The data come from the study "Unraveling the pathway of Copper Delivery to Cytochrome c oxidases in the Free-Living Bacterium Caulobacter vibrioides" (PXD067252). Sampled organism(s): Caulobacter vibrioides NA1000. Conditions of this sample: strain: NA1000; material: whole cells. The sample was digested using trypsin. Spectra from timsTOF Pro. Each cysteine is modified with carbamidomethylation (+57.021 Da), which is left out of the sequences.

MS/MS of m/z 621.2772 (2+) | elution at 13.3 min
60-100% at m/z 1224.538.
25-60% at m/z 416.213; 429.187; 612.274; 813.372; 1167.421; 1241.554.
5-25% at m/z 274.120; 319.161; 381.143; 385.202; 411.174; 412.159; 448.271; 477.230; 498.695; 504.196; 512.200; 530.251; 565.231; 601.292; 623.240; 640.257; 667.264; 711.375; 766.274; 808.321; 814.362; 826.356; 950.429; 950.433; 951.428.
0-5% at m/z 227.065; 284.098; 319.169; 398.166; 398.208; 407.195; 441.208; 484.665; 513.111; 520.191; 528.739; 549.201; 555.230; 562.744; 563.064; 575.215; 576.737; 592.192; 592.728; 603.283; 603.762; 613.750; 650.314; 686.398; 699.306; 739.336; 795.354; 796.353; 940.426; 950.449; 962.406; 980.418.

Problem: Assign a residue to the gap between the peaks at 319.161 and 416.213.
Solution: The spacing comes out at 97.052. That corresponds to proline (P), residue mass 97.053.

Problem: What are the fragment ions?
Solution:
precursor-H2O²⁺ 612.274
precursor 1241.554
y8 813.372
y4 416.213
b3 429.187
y9 950.433
b3-NH3 412.159
y9+i 951.428
y6 601.292
b3-H2O 411.174
y5 530.251
y3 319.161
b2-H2O 274.120
b9-H2O 962.406
b9 980.418
internal PDAN 398.166
y8-NH3 796.353
y8-H2O 795.354

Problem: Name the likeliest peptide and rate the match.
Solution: QYHPDANPGDK - almost certain

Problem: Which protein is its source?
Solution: DnaJ-class molecular chaperone (CCNA_02860, A0A0H3CBN0), residues 30 to 40.

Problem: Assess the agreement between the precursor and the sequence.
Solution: Error -6.0 ppm vs. calculated m/z 621.2809.

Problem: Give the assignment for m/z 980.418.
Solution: mz=980.418; ion=b9; description=the first 9 residues (QYHPDANPG), charge 1+

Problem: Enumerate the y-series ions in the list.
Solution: y3, y4, y5, y6, y8 and y9.